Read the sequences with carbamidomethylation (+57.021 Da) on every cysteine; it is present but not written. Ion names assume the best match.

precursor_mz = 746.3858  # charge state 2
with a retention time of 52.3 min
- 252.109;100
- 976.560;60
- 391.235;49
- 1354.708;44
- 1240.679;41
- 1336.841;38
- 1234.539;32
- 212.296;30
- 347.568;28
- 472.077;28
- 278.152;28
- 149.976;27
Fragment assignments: 278.152: y2+, 391.235: y3+, 976.560: y8+, 1240.679: y10+, 1354.708: y11+, 252.109: b2+
Peptide matches: {"HNYTPFVIELMK": "90%"}
Modified residues: none; Precursor error: -1.4 ppm; Share of listed intensity explained: 64%; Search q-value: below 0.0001; Protein: Ubiquitin carboxyl-terminal hydrolase ubh-4 (ubh-4, Q09444); Residues: 272-283; Species: Caenorhabditis elegans; Precursor neutral mass: 1490.757 Da; Residues whose order the peaks leave open: Y3-T4, P5-E9, M11-K12

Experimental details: Material from Caenorhabditis elegans was analysed. Enzyme: trypsin. Tandem mass spectra were obtained on Orbitrap Exploris 480 by means of HCD fragmentation.